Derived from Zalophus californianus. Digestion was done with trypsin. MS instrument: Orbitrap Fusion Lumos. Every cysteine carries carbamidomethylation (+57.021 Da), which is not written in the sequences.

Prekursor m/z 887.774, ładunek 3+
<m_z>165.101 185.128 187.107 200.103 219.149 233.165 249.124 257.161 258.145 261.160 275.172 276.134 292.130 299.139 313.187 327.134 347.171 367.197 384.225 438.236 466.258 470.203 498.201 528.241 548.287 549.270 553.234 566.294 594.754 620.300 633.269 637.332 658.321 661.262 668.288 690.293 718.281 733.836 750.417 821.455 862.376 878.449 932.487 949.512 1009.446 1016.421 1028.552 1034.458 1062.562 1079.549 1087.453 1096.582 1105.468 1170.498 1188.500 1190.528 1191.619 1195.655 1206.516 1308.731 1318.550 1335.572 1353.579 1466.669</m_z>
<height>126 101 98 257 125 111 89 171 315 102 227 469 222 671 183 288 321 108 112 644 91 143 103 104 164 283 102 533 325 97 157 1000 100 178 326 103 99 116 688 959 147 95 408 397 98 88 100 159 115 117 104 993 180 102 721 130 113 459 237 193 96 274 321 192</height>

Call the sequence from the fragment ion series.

The precursor at m/z 887.774 with charge 3+ has a neutral mass of 2660.300 Da.

y series, read from the C-terminus, beginning at water plus a proton (19.018):
y2 275.172: +256.154 = perhaps K + Q (order unknown)
y3 438.236: +163.064 = Y
y4 566.294: +128.058 = Q
y5 637.332: +71.038 = A
y6 750.417: +113.085 = L/I
y7 821.455: +71.038 = A
y8 949.512: +128.057 = Q
y9 1096.582: +147.070 = F
y10 1195.655: +99.073 = V
y11 1308.731: +113.076 = L/I
Subtract the last y ion from the whole peptide (MH+): 1352.58 = an unread stretch

b ladder from the N-terminus, baseline proton = 1.007:
b2 327.134: +326.127 = possibly Y + Y
b ion 498.201: +171.067 = perhaps G + N (order unknown)
b ion 661.262: +163.061 = Y
b ion 718.281: +57.019 = G
b ion 1105.468: +387.187 = an unread stretch
b ion 1206.516: +101.048 = T
b ion 1353.579: +147.063 = F
b ion 1466.669: +113.090 = L/I

Partial sequence: (326.127 Da)(171.067 Da)YG(387.187 Da)TFLVFQALAQY(256.154 Da). Mass does not tell L from I, so L stands for either.

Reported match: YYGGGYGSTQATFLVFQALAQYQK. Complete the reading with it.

- YY: calculated 326.127, observed 326.127
- GGG: calculated 171.064, observed 171.067
- STQA: calculated 387.175, observed 387.187
- QK: calculated 256.154, observed 256.154
Calculated mass 2660.291 Da; observed 2660.300 Da.

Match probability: 99%
Identified fragments: 185.128 [internal AL], 200.103 [internal QA], 233.165 [internal FL-28], 249.124 [internal TF], 257.161 [y2-18], 258.145 [y2-17], 261.160 [internal FL], 275.172 [y2], 276.134 [internal FQ], 292.130 [internal QY], 299.139 [a2], 313.187 [internal QAL], 327.134 [b2], 347.171 [internal FQA], 367.197 [y6-17^2], 384.225 [internal QALA], 438.236 [y3], 470.203 [a5], 498.201 [b5], 548.287 [y4-18], 549.270 [y4-17], 566.294 [y4], 620.300 [y5-17], 633.269 [a6], 637.332 [y5], 661.262 [b6], 690.293 [a7], 718.281 [b7], 750.417 [y6], 821.455 [y7], 932.487 [y8-17], 949.512 [y8], 1016.421 [b10-18], 1079.549 [y9-17], 1087.453 [b11-18], 1096.582 [y9], 1105.468 [b11], 1188.500 [b12-18], 1195.655 [y10], 1206.516 [b12], 1308.731 [y11], 1335.572 [b13-18], 1353.579 [b13], 1466.669 [b14]